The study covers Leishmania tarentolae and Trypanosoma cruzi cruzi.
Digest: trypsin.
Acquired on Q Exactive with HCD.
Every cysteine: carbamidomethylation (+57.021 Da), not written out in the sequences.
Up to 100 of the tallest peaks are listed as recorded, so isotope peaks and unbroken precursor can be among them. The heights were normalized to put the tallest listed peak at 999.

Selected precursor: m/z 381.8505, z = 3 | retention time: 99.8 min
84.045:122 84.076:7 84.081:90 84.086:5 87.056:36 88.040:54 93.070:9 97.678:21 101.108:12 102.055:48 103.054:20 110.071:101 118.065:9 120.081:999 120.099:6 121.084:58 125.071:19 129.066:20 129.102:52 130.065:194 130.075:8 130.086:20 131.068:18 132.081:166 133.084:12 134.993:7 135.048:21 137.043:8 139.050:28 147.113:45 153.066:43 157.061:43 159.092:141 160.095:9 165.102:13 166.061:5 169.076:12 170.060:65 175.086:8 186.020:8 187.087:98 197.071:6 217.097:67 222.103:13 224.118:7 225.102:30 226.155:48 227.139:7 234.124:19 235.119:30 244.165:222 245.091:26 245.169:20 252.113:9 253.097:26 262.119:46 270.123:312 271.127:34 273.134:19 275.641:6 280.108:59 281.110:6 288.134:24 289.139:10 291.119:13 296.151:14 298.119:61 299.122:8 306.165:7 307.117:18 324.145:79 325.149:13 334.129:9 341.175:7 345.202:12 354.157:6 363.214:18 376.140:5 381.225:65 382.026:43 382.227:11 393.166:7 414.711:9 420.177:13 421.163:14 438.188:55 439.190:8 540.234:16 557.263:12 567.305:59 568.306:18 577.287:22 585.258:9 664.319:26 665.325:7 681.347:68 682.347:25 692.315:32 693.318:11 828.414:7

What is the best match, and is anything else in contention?
EWFNWHPK
Confidence in the match: high

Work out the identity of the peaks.
84.045,immonium E-H2O
84.081,immonium K-NH3
87.056,immonium N
101.108,immonium K
102.055,a1
110.071,immonium H
120.081,immonium F
121.084,immonium F iso1
129.102,y1-H2O
130.086,y1-NH3
147.113,y1
159.092,immonium W
160.095,immonium W iso1
226.155,y2-H2O
227.139,y2-NH3
234.124,internal FN-CO
235.119,internal HP
244.165,y2
245.169,y2 iso1
262.119,internal FN
275.641,y4-NH3++
288.134,a2
289.139,a2 iso1
296.151,internal WH-CO
298.119,b2-H2O
299.122,b2-H2O iso1
324.145,internal WH
325.149,internal WH iso1
341.175,y5++
363.214,y3-H2O
414.711,y6++
438.188,internal NWH
439.190,internal NWH iso1
567.305,y4
568.306,y4 iso1
585.258,internal FNWH
664.319,y5-NH3
665.325,y5-NH3 iso1
681.347,y5
682.347,y5 iso1
828.414,y6

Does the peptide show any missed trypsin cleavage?
None.

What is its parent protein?
Rhodanese domain-containing protein (LtaPh_3035700, A0A640KTV9, Leishmania tarentolae), residues 28 to 35.

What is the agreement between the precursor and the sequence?
We calculate m/z 381.8505, so the error is -0.1 ppm.